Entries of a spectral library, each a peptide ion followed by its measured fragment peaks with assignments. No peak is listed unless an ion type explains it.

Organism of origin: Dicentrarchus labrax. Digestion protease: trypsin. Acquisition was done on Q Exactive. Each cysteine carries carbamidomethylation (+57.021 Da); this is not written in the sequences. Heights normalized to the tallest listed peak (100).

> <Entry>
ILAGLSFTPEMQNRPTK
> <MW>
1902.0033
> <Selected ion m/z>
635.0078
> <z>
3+
#1 (147.113, 10) [y1+]
#2 (157.133, 5) [int(LA-CO)]
#3 (185.128, 4) [int(LA)]
#4 (199.107, 4) [int(TP)]
#5 (199.180, 92) [a2+]
#6 (201.123, 8) [int(LS)]
#7 (207.113, 11) [int(SF-CO)]
#8 (227.102, 6) [int(PE)]
#9 (227.175, 34) [b2+]
#10 (231.113, 4) [int(FT-H2O)]
#11 (235.108, 9) [int(SF)]
#12 (240.134, 5) [int(GLS-H2O)]
#13 (242.150, 15) [int(LAG)]
#14 (249.123, 4) [int(FT)]
#15 (258.144, 7) [int(GLS)]
#16 (329.182, 4) [int(AGLS)]
#17 (336.154, 5) [int(SFT)]
#18 (345.213, 6) [y3+]
#19 (550.779, 12) [y9++]
#20 (601.303, 7) [y10++]
#21 (615.356, 7) [y5+]
#22 (674.838, 5) [y11++]
#23 (718.351, 7) [y12++]
#24 (718.854, 7) [y12++ 13C]
#25 (743.412, 9) [y6+]
#26 (774.898, 4) [y13++]
#27 (803.406, 7) [y14++]
#28 (838.925, 11) [y15++]
#29 (874.458, 14) [y7+]
#30 (1003.498, 6) [y8+]
#31 (1083.526, 6) [y9-NH3+]
#32 (1100.551, 100) [y9+]
#33 (1201.602, 18) [y10+]
#34 (1348.666, 10) [y11+]
#35 (1435.701, 8) [y12+]
//
Assignment confidence: 99%